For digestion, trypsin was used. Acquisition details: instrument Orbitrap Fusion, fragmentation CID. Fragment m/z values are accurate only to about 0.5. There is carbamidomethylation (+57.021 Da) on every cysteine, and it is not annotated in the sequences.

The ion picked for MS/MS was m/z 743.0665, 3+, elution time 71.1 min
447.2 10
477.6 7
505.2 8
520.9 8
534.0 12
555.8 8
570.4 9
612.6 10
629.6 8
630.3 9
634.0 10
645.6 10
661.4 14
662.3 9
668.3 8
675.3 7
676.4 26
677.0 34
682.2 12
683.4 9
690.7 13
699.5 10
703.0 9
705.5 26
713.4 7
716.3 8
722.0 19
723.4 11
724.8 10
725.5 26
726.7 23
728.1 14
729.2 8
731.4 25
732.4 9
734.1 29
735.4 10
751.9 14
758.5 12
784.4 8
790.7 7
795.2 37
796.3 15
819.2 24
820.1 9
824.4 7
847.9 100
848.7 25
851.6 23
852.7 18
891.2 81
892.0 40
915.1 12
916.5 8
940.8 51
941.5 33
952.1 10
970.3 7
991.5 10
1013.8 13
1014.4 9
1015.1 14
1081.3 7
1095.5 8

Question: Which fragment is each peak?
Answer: 661.4: y5, 612.6: y10++, 734.1: y12++ +DQ, 790.7: y13++ +L, 819.2: y14++ +G, 847.9: y15++ +G, 891.2: y16++ +S, 940.8: y17++ +V, 447.2: b4, 630.3: b7-H2O, 676.4: y11++ or y18+++

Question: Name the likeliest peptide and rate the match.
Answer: LSM[+15.9949]VSGGLDQLAHIQPLFER
Probability: 99%

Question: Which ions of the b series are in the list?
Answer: b4.

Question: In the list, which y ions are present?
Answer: y5, y10, y12, y13, y14, y15, y16 and y17.